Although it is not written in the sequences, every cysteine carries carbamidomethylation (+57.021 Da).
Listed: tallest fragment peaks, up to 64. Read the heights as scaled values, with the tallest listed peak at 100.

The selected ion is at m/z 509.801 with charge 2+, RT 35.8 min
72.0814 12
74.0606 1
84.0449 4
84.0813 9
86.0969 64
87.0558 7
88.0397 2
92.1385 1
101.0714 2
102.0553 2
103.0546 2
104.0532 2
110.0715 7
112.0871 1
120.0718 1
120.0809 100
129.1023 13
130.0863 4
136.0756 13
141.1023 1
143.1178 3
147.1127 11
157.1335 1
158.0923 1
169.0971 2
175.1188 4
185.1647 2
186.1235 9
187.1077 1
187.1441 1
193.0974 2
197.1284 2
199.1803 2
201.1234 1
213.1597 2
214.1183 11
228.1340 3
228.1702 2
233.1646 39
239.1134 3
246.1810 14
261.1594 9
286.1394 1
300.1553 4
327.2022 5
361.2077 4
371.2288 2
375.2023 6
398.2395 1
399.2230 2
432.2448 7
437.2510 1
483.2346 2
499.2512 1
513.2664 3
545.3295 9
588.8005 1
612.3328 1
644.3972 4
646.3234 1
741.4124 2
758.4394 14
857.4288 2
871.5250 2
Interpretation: FLNVIADVK, 0.99
Formula: C48H79N11O13
Theoretical neutral mass: 1017.5859 Da
Share of listed intensity explained: 84%
Cleavages seen: 8 of 8
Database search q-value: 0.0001
Assigned peaks: 120.0809: immonium F, 86.0969: immonium L/I, 233.1646: a2, 246.1810: y2, 758.4394: y7, 129.1023: y1-H2O, 72.0814: immonium V, 214.1183: internal-NV, 147.1127: y1, 261.1594: b2, 545.3295: y5, 84.0813: immonium K-NH3, 186.1235: internal-NV-CO, 87.0558: immonium N, 432.2448: y4, 375.2023: b3, 327.2022: internal-LNV, 644.3972: y6, 300.1553: internal-IAD, 361.2077: y3, 130.0863: y1-NH3, 228.1340: internal-LN, 399.2230: internal-VIAD, 213.1597: internal-VI, 185.1647: internal-VI-CO, 741.4124: y7-NH3, 871.5250: y8, 88.0397: immonium D, 228.1702: y2-H2O, 286.1394: internal-ADV, 398.2395: internal-NVIA

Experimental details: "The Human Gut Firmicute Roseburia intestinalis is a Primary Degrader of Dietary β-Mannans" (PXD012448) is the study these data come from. Origin (species): Roseburia intestinalis L1-82. The sample: strain: L1-82; genome: PRJNA30005; medium: YCFA with 0.5% glucose; time: mid-exponential phase. Proteins were cut into peptides with trypsin. The fragmentation method was HCD, and the measurements were made on Q Exactive.